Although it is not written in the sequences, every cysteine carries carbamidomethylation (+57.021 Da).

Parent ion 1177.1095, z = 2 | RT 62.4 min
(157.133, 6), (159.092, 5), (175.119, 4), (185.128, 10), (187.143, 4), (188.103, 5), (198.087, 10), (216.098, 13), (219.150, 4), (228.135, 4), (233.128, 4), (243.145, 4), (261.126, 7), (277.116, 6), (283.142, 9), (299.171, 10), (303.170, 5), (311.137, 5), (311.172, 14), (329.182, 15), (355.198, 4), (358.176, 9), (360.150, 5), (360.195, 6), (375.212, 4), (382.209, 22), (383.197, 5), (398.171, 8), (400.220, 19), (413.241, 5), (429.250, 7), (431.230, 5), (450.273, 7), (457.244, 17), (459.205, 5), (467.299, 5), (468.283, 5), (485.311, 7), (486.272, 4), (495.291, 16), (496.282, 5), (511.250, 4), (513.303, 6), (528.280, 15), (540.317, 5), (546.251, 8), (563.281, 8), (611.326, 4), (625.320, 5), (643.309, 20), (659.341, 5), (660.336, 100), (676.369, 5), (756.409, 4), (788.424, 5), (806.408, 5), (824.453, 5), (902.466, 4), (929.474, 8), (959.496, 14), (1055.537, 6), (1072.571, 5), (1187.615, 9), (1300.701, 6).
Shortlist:
1. ALNTLYFETIDLGNKPPYVAN (0.99)
Modifications: none
Precursor mass error: +1.8 ppm
Explained intensity: 81%
Order taken from the database: A1-L2, F7-T9, P17-Y18, V19-N21
Explained peaks: 157.13 -> a2; 185.13 -> b2; 188.10 -> NT-CO internal; 198.09 -> NT-H2O internal; 216.10 -> NT internal; 228.14 -> LN internal; 233.13 -> PY-CO internal; 243.15 -> NK internal; 261.13 -> PY internal; 277.12 -> FE internal; 283.14 -> YF-CO internal; 299.17 -> b3; 303.17 -> y3; 311.14 -> YF internal; 311.17 -> LNT-H2O internal; 329.18 -> LNT internal; 358.18 -> PPY internal; 360.20 -> PYV internal; 382.21 -> b4-H2O; 383.20 -> b4-NH3; 400.22 -> b4; 431.23 -> PYVA internal; 457.24 -> PPYV internal; 485.31 -> a5; 486.27 -> KPPY internal; 495.29 -> b5-H2O; 496.28 -> b5-NH3; 513.30 -> b5; 528.28 -> y10-NH3++; 546.25 -> y5-NH3; 563.28 -> y5; 643.31 -> y6-NH3; 659.34 -> b6-NH3; 660.34 -> y6; 676.37 -> b6; 788.42 -> y7; 806.41 -> b7-NH3; 902.47 -> y8; 959.50 -> y9; 1055.54 -> y10-NH3; 1072.57 -> y10; 1187.62 -> y11; 1300.70 -> y12

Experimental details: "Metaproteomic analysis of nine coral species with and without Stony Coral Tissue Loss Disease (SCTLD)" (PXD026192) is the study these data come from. Sample conditions: organism: Dichocoenia stokesii; material: coral nubbin (tissue with skeleton). The protease used was trypsin. The peptides were measured on Orbitrap Fusion Lumos.